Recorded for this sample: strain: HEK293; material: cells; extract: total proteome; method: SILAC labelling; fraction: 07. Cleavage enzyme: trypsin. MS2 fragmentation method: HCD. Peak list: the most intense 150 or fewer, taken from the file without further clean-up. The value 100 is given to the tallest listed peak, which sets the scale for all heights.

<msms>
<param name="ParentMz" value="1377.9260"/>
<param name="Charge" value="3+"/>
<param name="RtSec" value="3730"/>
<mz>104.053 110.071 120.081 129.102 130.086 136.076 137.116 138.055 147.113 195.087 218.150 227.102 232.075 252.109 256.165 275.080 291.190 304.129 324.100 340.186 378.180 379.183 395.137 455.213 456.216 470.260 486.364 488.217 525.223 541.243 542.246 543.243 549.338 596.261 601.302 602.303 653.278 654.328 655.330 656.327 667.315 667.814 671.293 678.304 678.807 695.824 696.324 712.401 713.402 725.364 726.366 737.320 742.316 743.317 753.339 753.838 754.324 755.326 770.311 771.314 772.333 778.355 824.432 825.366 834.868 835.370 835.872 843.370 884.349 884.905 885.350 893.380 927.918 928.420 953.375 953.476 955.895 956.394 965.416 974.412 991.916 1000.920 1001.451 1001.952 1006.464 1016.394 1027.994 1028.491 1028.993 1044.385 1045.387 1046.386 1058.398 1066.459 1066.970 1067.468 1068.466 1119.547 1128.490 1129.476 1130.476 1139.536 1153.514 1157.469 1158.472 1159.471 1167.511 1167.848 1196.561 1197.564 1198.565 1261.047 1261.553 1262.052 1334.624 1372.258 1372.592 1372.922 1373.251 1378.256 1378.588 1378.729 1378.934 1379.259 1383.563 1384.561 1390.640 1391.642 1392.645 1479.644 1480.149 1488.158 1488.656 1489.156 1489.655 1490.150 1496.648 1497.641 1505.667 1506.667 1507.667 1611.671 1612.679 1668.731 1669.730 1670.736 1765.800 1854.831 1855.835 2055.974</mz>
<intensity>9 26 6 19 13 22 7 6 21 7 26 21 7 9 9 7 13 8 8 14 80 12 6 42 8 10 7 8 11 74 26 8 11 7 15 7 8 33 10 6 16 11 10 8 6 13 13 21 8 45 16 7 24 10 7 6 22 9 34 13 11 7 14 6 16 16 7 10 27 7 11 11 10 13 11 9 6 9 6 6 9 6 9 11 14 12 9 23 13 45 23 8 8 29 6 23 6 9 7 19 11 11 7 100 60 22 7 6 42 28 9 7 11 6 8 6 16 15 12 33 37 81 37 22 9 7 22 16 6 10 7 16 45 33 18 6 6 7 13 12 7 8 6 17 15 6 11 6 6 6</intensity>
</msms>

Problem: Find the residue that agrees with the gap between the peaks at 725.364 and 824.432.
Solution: The residue matching the gap of 99.068 is valine (V), residue mass 99.068.

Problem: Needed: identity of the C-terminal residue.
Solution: K, lysine.

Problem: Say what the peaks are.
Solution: 147.11: y1, 218.15: y2, 378.18: y3, 541.24: y4, 654.33: y5, 725.36: y6, 824.43: y7, 953.48: y8, 1139.54: y10, 1196.56: y11, 667.32: y12^2, 1390.64: y13, 695.82: y13^2, 1505.67: y14, 753.34: y14^2, 1668.73: y15, 834.87: y15^2, 1854.83: y17, 927.92: y17^2, 1001.45: y18^2, 1261.05: y23^2, 1488.16: y27^2, 770.31: b7, 884.35: b8, 1044.39: b9, 1157.47: b10, 1383.56: b12, 1496.65: b13, 1611.67: b14, 129.10: y1-H2O, 130.09: y1-NH3, 955.90: b17-H2O^2, 956.39: b17-NH3^2, 991.92: b18-NH3^2, 742.32: a7, 1016.39: a9, 1129.48: a10, 1372.26: p-NH3^3, 195.09: int GH, 227.10: int PE, 232.08: int C[Carbamidomethyl]A, 252.11: int HN, 275.08: int NC[Carbamidomethyl], 304.13: int TAM, 324.10: int YC[Carbamidomethyl], 340.19: int IPE, 395.14: int YC[Carbamidomethyl]A, 455.21: int PELD, 525.22: int HNC[Carbamidomethyl]I, 542.25: int PELDS, 104.05: immonium M, 110.07: immonium H, 120.08: immonium F, 136.08: immonium Y, 379.18: y3 iso1, 456.22: int PELD iso1, 655.33: y5 iso1, 656.33: y5 iso2, 667.81: y12^2 iso1, 696.32: y13^2 iso1, 726.37: y6 iso1, 743.32: a7 iso1, 753.84: y14^2 iso1, 771.31: b7 iso1, 835.37: y15^2 iso1, 835.87: y15^2 iso2, 885.35: b8 iso1, 928.42: y17^2 iso1, 1001.95: y18^2 iso1, 1045.39: b9 iso1, 1046.39: b9 iso2, 1130.48: a10 iso1, 1158.47: b10 iso1, 1159.47: b10 iso2, 1197.56: y11 iso1, 1198.57: y11 iso2, 1261.55: y23^2 iso1, 1262.05: y23^2 iso2, 1372.59: p-NH3^3 iso1, 1372.92: p-NH3^3 iso2, 1373.25: p-NH3^3 iso3, 1384.56: b12 iso1, 1391.64: y13 iso1, 1392.65: y13 iso2, 1488.66: y27^2 iso1, 1489.16: y27^2 iso2, 1489.66: y27^2 iso3, 1497.64: b13 iso1, 1506.67: y14 iso1, 1507.67: y14 iso2, 1612.68: b14 iso1, 1669.73: y15 iso1, 1670.74: y15 iso2, 1855.84: y17 iso1

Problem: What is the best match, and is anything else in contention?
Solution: VSMEDAHNC[Carbamidomethyl]IPELDSETAMFSVYDGHGGEEVALYC[Carbamidomethyl]AK - secure

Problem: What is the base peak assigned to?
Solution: The ion b10 gives the peak at m/z 1157.469; it corresponds to the first 10 residues (VSMEDAHNCI), charge 1+.

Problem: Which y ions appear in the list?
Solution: y1, y2, y3, y4, y5, y6, y7, y8, y10, y11, y12, y13, y14, y15, y17, y18, y23 and y27.

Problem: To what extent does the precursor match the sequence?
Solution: Calculated m/z 1377.9287 implies an error of -1.9 ppm.